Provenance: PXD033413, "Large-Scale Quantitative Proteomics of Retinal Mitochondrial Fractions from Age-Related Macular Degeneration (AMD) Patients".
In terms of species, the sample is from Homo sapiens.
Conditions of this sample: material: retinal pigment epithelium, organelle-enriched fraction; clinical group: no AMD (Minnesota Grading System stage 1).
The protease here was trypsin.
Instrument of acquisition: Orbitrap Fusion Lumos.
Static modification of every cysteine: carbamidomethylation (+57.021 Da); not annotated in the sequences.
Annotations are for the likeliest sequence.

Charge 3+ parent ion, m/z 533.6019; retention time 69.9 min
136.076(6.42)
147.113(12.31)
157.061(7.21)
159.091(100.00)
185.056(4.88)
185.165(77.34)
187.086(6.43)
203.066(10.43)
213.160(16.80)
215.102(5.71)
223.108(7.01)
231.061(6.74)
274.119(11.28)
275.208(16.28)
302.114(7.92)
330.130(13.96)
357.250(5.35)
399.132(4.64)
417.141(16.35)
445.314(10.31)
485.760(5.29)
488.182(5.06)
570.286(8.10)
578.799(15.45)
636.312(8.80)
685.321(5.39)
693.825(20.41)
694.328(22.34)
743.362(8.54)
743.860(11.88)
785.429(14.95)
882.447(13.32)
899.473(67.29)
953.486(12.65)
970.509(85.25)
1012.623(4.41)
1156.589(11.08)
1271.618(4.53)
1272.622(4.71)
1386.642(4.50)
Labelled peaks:
- 147.113: y1 +K
- 275.208: y2 +K
- 445.314: y4 +GL
- 785.429: y7 +D[-18.0106]GW
- 899.473: y8 +N
- 970.509: y9 +A
- 485.760: y9^2
- 1156.589: y10 +W
- 578.799: y10^2
- 1271.618: y11 +D
- 636.312: y11^2
- 1386.642: y12 +D
- 693.825: y12^2
- 743.362: y13^2 +V
- 213.160: b2 +IV
- 882.447: y8-NH3
- 953.486: y9-NH3
- 570.286: y10-NH3^2
- 185.165: a2
- 203.066: internal-DD-CO
- 215.102: internal-VD
- 231.061: internal-DD
- 274.119: internal-DW-CO
- 302.114: internal-DW
- 330.130: internal-VDD
- 417.141: internal-DDW
- 159.091: immonium W
- 694.328: y12^2 M+1
- 743.860: y13^2 M+1
- 1272.622: y11 M+1
Best candidate: IVDDWAND[-18.0106]GWGLKK
Probability correct: 0.85
Chemical formula: C74H107N19O21
Calculated mass: 1597.7889 Da
Backbone bonds with an ion: 10 of 13
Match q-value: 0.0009
Protein: Calnexin (CANX, P27824)
Taxon: Homo sapiens
Order not shown by the fragments: D8-W10, G11-L12